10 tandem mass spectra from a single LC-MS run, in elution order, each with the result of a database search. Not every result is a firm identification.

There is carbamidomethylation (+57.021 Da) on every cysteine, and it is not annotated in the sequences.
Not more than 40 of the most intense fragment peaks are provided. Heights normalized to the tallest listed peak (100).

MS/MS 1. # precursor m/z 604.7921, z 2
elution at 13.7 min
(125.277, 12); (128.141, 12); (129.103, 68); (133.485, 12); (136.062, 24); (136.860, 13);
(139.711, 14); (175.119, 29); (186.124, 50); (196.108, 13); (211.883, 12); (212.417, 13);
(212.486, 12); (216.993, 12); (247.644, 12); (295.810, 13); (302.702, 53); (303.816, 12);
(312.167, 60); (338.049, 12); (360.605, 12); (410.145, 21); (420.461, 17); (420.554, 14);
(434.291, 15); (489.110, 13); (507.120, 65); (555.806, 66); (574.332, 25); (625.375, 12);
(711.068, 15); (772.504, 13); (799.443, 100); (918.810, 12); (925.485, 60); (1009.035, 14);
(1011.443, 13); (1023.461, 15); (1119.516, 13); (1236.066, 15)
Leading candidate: GKGS(ph)PQAQTVR
ID confidence: 90%
Elemental formula: C46H82N17O19P | Cleavages seen: 4 of 10 | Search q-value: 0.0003 | Precursor neutral mass: 1207.570 Da | Order not shown by the fragments: G1-K2, G3-S4, P5-Q6, A7-V10
Peak assignments: 175.119 (y1 +R) | 574.332 (y5) | 799.443 (y7 +PQ) | 1023.461 (y9 +GS(ph)) | 186.124 (b2 +GK) | 410.145 (b4 +GS(ph)) | 925.485 (y9-98) | 312.167 (b4-98) | 555.806 (precursor-98(2+))

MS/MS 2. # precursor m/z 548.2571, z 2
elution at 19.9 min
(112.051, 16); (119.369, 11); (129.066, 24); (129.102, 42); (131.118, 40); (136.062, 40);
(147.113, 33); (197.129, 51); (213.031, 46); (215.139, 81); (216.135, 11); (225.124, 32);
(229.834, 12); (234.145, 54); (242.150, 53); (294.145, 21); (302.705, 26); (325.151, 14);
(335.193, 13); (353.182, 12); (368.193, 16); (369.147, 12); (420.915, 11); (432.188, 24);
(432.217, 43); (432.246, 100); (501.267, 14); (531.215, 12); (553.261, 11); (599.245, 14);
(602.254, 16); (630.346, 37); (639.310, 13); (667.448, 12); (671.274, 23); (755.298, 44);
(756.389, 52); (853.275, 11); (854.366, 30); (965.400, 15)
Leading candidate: LQGS(ph)PTPTSK
ID confidence: 99%
Elemental formula: C43H75N12O19P | Cleavages seen: 6 of 9 | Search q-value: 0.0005 | Precursor neutral mass: 1094.500 Da | Order not shown by the fragments: L1-Q2, G3-S4, P5-T6
Peak assignments: 147.113 (y1 +K) | 234.145 (y2 +S) | 335.193 (y3 +T) | 432.246 (y4 +P) | 630.346 (y6 +PT) | 854.366 (y8 +GS(ph)) | 242.150 (b2 +LQ) | 129.102 (y1-18) | 216.135 (y2-18) | 756.389 (y8-98) | 965.400 (y9-17) | 225.124 (b2-17) | 368.193 (b4-98)

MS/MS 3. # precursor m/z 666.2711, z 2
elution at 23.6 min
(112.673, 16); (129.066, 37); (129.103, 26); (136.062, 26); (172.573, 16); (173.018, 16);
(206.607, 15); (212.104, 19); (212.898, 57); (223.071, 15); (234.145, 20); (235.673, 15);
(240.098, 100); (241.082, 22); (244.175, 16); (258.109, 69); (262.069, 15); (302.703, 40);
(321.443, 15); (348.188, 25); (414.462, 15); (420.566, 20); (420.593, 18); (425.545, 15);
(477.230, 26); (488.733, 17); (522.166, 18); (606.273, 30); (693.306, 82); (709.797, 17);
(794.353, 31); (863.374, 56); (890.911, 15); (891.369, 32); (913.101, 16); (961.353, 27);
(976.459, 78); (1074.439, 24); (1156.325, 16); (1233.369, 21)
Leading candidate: EQLS(ph)TSEENSK
ID confidence: 99%
Elemental formula: C49H83N14O27P | Cleavages seen: 8 of 10 | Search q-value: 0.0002 | Precursor neutral mass: 1330.528 Da | Order not shown by the fragments: E1-Q2, S10-K11
Peak assignments: 234.145 (y2 +SK) | 348.188 (y3 +N) | 477.230 (y4 +E) | 606.273 (y5 +E) | 693.306 (y6 +S) | 794.353 (y7 +T) | 961.353 (y8 +S(ph)) | 1074.439 (y9 +L) | 258.109 (b2 +EQ) | 129.103 (y1-18) | 863.374 (y8-98) | 976.459 (y9-98) | 488.733 (y9-98(2+)) | 240.098 (b2-18) | 241.082 (b2-17)

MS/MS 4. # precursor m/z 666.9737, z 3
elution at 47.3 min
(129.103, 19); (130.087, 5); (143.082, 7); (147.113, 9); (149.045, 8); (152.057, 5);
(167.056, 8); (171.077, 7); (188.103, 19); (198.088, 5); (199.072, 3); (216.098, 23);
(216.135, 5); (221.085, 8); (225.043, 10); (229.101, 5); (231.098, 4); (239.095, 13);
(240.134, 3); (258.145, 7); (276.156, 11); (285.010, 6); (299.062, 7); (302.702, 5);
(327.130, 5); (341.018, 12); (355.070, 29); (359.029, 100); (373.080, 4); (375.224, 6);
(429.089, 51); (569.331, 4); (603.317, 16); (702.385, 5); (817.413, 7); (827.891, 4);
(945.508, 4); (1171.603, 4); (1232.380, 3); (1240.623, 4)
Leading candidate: NTETSKS(ph)PEKDVPMVEK
ID confidence: 85%
Next best: NTETS(ph)KSPEKDVPMVEK (prob. 5%)
Elemental formula: C80H136N21O34PS | Cleavages seen: 10 of 16 | Precursor neutral mass: 1997.899 Da | Order not shown by the fragments: N1-T2, T4-S7, P8-E9, P13-M14
Peak assignments (top candidate): 147.113 (y1 +K) | 276.156 (y2 +E) | 375.224 (y3 +V) | 603.317 (y5 +PM) | 702.385 (y6 +V) | 817.413 (y7 +D) | 945.508 (y8 +K) | 1171.603 (y10 +PE) | 827.891 (y14(2+)) | 216.098 (b2 +NT) | 129.103 (y1-18) | 130.087 (y1-17) | 258.145 (y2-18) | 1240.623 (y11-98) | 198.088 (b2-18) | 199.072 (b2-17) | 327.130 (b3-18) | 188.103 (a2)

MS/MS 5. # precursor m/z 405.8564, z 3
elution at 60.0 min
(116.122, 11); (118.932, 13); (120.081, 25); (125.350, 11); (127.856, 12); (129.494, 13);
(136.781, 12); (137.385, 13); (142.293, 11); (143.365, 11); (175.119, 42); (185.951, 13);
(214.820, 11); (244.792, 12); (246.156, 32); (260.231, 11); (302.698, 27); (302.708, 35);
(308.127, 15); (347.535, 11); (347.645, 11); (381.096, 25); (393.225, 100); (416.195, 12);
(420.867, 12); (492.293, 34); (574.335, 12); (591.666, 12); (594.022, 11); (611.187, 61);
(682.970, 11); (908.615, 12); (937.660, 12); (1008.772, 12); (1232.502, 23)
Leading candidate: Y(ph)HTEIVFAR
ID confidence: 95%
Elemental formula: C53H79N14O17P | Cleavages seen: 6 of 8 | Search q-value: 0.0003 | Precursor neutral mass: 1214.547 Da | Order not shown by the fragments: Y1-H2, T3-E4
Peak assignments: 175.119 (y1 +R) | 246.156 (y2 +A) | 393.225 (y3 +F) | 492.293 (y4 +V) | 381.096 (b2 +Y(ph)H) | 611.187 (b4 +TE) | 120.081 (imm. F)

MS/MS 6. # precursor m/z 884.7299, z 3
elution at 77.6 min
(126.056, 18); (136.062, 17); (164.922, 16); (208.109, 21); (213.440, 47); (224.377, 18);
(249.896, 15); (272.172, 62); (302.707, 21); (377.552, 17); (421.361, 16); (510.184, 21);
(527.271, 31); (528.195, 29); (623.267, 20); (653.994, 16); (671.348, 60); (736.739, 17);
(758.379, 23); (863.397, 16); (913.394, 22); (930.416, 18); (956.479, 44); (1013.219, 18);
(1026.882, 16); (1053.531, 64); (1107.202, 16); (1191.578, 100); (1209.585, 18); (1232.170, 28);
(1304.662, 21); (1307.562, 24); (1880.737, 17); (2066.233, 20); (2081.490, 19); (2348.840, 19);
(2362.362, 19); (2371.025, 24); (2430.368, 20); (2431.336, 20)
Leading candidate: QAEDTISNASSQLSS(ph)PPTSPQSSPR
ID confidence: 75%
Next best: QAEDTISNASSQLS(ph)SPPTSPQSSPR (prob. 15%)
Precursor neutral mass: 2651.168 Da
Peak assignments (top candidate): 272.172 (y2 +PR) | 671.348 (y6) | 758.379 (y7 +S) | 956.479 (y9 +PT) | 1053.531 (y10 +P) | 527.271 (y10(2+)) | 1307.562 (y12 +SS(ph)) | 930.416 (b9) | 1209.585 (y12-98) | 528.195 (b5-17) | 913.394 (b9-17)

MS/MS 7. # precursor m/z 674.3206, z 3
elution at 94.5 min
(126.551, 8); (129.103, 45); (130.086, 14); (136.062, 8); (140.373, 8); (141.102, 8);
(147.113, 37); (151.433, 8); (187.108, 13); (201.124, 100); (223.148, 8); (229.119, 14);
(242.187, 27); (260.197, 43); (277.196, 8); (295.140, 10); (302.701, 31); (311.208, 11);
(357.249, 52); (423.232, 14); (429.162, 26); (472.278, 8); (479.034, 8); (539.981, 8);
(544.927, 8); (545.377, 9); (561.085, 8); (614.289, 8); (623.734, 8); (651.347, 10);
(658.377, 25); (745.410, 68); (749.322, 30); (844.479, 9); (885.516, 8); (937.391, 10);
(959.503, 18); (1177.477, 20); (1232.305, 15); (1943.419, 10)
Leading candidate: KLS(ph)PQDPSEDVSSVDPLK
ID confidence: 99%
Elemental formula: C83H138N21O35P | Cleavages seen: 10 of 17 | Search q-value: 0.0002 | Precursor neutral mass: 2019.940 Da | Order not shown by the fragments: K1-L2, S3-D6, P7-E9, S13-V14
Peak assignments: 147.113 (y1 +K) | 260.197 (y2 +L) | 357.249 (y3 +P) | 472.278 (y4 +D) | 658.377 (y6 +SV) | 745.410 (y7 +S) | 844.479 (y8 +V) | 959.503 (y9 +D) | 242.187 (b2 +KL) | 749.322 (b6) | 1177.477 (b10) | 129.103 (y1-18) | 130.086 (y1-17) | 311.208 (b3-98) | 651.347 (b6-98) | 187.108 (internal-VS) | 429.162 (internal-DPSE)

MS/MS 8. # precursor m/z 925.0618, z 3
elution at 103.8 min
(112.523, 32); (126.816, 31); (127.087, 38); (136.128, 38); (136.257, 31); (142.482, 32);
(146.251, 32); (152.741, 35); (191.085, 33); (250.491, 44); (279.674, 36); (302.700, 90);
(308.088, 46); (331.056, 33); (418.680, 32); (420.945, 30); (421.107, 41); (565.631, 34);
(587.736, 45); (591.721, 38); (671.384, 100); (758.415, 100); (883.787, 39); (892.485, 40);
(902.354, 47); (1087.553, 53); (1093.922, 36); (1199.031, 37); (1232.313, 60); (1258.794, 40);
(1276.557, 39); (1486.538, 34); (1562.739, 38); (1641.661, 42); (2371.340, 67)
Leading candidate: GPPEGSETM(ox)PYIDES(ph)PTMSPQLSAR
ID confidence: 50%
Next best: GPPEGSETM(ox)PY(ph)IDESPTMSPQLSAR (prob. 5%); other (prob. 45%)
Precursor neutral mass: 2772.164 Da
Peak assignments (top candidate): 671.384 (y6) | 758.415 (y7 +S) | 1087.553 (y10 +PTM) | 902.354 (b9) | 127.087 (a2)

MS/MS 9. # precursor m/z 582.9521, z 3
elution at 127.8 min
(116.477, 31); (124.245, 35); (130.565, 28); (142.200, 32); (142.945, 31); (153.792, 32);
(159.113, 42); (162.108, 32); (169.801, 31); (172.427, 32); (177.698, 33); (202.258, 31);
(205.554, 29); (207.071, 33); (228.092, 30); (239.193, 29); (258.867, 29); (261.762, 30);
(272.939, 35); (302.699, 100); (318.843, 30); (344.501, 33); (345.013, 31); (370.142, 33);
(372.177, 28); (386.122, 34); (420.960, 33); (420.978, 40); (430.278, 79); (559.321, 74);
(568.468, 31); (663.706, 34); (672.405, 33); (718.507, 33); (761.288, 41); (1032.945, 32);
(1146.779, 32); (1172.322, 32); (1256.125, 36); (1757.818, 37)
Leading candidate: S(ph)IHEVDISNLEAALR
ID confidence: 85%
Next best: other (prob. 15%)
Elemental formula: C71H120N21O28P | Cleavages seen: 4 of 14 | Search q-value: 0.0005 | Precursor neutral mass: 1745.834 Da | Order not shown by the fragments: S1-D6, I7-N9, A12-R15
Peak assignments: 430.278 (y4) | 559.321 (y5 +E) | 672.405 (y6 +L) | 761.288 (b6)

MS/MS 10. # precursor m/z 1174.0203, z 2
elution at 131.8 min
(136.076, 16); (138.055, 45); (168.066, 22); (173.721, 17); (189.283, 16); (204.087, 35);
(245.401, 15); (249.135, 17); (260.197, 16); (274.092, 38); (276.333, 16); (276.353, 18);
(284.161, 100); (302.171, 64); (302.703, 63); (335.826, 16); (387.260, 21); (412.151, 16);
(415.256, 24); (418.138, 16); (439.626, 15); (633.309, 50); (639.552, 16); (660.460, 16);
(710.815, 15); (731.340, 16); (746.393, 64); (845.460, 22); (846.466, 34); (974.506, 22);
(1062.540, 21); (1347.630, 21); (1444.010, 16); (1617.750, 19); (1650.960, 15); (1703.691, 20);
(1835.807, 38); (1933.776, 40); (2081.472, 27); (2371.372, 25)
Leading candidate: TSLITEEEDS(ph)TSEVLDEELK
ID confidence: 55%
Next best: TSLITEEEDSTS(ph)EVLDEELK (prob. 20%); TSLITEEEDST(ph)SEVLDEELK (prob. 10%); other (prob. 15%)
Precursor neutral mass: 2346.026 Da
Peak assignments (top candidate): 260.197 (y2 +LK) | 633.309 (y5 +DEE) | 746.393 (y6 +L) | 845.460 (y7 +V) | 974.506 (y8 +E) | 302.171 (b3 +TSL) | 415.256 (b4 +I) | 284.161 (b3-18) | 387.260 (a4)

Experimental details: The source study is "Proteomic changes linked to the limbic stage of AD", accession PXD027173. The origin of the sample is Homo sapiens. The digesting enzyme was trypsin. Fragmentation was carried out by HCD, with Q Exactive HF as the instrument.